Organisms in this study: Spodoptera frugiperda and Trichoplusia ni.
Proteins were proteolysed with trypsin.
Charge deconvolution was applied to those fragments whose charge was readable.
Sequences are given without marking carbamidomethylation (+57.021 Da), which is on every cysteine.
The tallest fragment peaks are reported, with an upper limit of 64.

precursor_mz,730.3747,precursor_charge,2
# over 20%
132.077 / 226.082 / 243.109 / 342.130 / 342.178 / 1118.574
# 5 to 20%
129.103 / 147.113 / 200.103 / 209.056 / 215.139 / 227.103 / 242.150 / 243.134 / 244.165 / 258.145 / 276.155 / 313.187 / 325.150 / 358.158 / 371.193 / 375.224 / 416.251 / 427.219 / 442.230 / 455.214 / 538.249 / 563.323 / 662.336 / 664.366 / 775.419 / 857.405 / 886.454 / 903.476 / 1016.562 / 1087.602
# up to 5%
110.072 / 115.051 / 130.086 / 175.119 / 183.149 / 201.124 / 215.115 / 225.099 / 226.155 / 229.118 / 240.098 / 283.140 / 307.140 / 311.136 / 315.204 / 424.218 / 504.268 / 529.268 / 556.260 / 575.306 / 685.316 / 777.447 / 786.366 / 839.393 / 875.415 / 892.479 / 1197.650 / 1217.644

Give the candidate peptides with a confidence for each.
NQVPEDITFTAPK (0.99)

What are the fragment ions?
b2 (243.109), b2-NH3 (226.082), y10 (1118.574), b3 (342.178), PED internal (342.130), y2 (244.165), IT internal (215.139), PEDI internal (455.214), b3-NH3 (325.150), y1 (147.113), y1-H2O (129.103), y4 (416.251), y6 (664.366), y5 (563.323), PE internal (227.103), y7 (777.447), y3 (315.204), y11 (1217.644), y1-NH3 (130.086), a2 (215.115), y8 (892.479), b2-H2O (225.099), DI-CO internal (201.124), DI internal (229.118), PEDIT internal (556.260), y2-H2O (226.155)

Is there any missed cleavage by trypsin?
No missed sites.